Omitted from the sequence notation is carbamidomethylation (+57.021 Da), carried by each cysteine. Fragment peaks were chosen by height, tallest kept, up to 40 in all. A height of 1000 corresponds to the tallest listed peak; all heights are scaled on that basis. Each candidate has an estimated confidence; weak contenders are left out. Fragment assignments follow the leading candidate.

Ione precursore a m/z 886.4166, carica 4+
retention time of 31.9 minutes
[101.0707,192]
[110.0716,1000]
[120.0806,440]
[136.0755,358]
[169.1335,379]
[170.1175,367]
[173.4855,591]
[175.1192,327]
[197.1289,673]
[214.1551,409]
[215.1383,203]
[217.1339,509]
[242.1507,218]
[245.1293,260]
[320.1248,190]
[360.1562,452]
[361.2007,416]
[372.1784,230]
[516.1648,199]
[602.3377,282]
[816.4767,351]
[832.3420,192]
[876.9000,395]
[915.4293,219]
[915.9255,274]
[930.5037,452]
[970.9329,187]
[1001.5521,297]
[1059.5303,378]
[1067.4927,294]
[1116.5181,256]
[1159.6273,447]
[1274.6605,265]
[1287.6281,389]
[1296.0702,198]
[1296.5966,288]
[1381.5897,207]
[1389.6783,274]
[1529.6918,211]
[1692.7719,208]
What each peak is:
  175.1192 y1
  361.2007 y2
  602.3377 y4
  816.4767 y5
  1001.5521 y7
  1159.6273 y9
  1274.6605 y10
  1389.6783 y11
  1692.7719 y14
  915.4293 y15^2
  1296.0702 y23^2
  197.1289 b2
  970.9329 y16-17^2
  169.1335 a2
  214.1551 QI-28 internal
  215.1383 TL internal
  217.1339 PF-28 internal
  242.1507 QI internal
  245.1293 PF internal
  360.1562 PFD internal
  101.0707 imm Q
  110.0716 imm H
  120.0806 imm F
  915.9255 y15^2+i
Possible sequences:
1) VPFDAATLHTSTAMAAQHGMDDDGTGQK(+86.04)QIWR, 40%
2) something unlisted, 60%

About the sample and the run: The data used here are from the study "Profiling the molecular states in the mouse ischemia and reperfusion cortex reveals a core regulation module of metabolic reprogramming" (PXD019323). The sample material stems from Mus musculus. Digestion of the proteins employed trypsin. Fragmentation: HCD; instrument: Q Exactive Plus.